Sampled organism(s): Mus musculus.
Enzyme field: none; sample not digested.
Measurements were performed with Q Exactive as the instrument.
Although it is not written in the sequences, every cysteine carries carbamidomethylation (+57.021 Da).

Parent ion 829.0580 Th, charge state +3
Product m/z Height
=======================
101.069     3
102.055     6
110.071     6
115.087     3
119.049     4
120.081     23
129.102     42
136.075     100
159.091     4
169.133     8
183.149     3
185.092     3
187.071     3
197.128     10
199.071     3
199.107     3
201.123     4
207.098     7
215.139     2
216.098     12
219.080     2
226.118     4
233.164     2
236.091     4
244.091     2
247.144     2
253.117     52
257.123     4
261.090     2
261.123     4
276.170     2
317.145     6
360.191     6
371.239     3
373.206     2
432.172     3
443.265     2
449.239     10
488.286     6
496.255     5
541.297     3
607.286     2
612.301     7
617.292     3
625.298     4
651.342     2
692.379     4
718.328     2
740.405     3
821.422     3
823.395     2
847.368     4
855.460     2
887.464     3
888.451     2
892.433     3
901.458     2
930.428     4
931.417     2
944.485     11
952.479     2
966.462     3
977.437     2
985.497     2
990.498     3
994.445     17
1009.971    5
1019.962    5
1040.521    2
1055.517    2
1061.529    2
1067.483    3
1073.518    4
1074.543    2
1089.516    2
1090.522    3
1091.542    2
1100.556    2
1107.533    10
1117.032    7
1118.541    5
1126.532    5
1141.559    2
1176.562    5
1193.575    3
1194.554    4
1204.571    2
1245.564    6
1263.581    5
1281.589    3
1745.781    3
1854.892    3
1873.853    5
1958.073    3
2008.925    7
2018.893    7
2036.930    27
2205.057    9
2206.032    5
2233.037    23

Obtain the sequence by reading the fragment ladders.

The 3+ precursor at m/z 829.0580 corresponds to a neutral mass of 2484.152 Da.

y ions, from the C-terminus, starting at water plus a proton (19.018):
y2 253.117: +234.099 = a gap, perhaps A + Y, or F + S, or H + P
y4 449.239: +196.122 = a gap, perhaps P + V
y5 612.301: +163.062 = Y
y6 740.405: +128.104 = K
y7 887.464: +147.059 = F
y8 944.485: +57.021 = G
y9 1073.518: +129.033 = E
y10 1204.571: +131.053 = M
Final y -> MH+: 1280.59 = a gap of unknown composition

b ladder, read from the N-terminal end, beginning with a proton (1.007):
b2 216.098: +215.091 = a gap, perhaps N + T, or Q + S
b3 317.145: +101.047 = T
b4 432.172: +115.027 = D
b6 617.292: +185.120 = a gap, perhaps G + K
b7 718.328: +101.036 = T
b8 847.368: +129.040 = E
b9 994.445: +147.077 = F
b10 1107.533: +113.088 = L/I
b11 1194.554: +87.021 = S
b12 1281.589: +87.035 = S
b 1745.781: +464.192 = a gap of unknown composition
b 2036.930: +291.149 = a gap, perhaps K + Y
b 2233.037: +196.107 = a gap, perhaps P + V
Remainder from the last b ion to MH+ minus water: 234.11 = a gap, perhaps A + Y, or F + S, or H + P

The steps fix [215.091]TD[185.120]TEFLSSMEGFKY[196.107][234.099], where a mass stands for residues that they leave open. Each L may be isoleucine.

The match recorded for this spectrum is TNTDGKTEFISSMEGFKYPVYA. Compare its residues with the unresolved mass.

215.091: TN, 215.091 by calculation
185.120: GK, 185.116 by calculation
196.107: PV, 196.121 by calculation
234.099: YA, 234.100 by calculation
Peptide mass: 2484.152 Da (calculated).

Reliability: almost certain, 99%
Fragment assignments: 102.06 [imm(E)]; 120.08 [imm(F)]; 136.08 [imm(Y)]; 169.13 [int(PV-CO)]; 187.07 [int(EG)]; 197.13 [int(PV)]; 199.07 [b2-NH3]; 201.12 [int(IS)]; 216.10 [b2]; 219.08 [int(SM)]; 253.12 [y2]; 261.09 [int(ME)]; 261.12 [int(YP)]; 276.17 [int(FK)]; 317.15 [b3]; 360.19 [int(YPV)]; 432.17 [b4]; 449.24 [y4]; 488.29 [int(KYPV)]; 496.26 [int(GFKY)]; 612.30 [y5]; 617.29 [b6]; 718.33 [b7]; 740.41 [y6]; 823.40 [precursor-NH3^3]; 847.37 [b8]; 887.46 [y7]; 944.49 [y8]; 977.44 [b9-NH3]; 994.45 [b9]; 1009.97 [b18-H2O^2]; 1055.52 [y9-H2O]; 1067.48 [b19^2]; 1073.52 [y9]; 1089.52 [b10-H2O]; 1090.52 [b10-NH3]; 1107.53 [b10]; 1117.03 [b20^2]; 1126.53 [y20-H2O^2]; 1176.56 [b11-H2O]; 1194.55 [b11]; 1204.57 [y10]; 1263.58 [b12-H2O]; 1281.59 [b12]; 1745.78 [b16]; 1873.85 [b17]; 2008.93 [a18]; 2018.89 [b18-H2O]; 2036.93 [b18]; 2205.06 [a20]; 2233.04 [b20]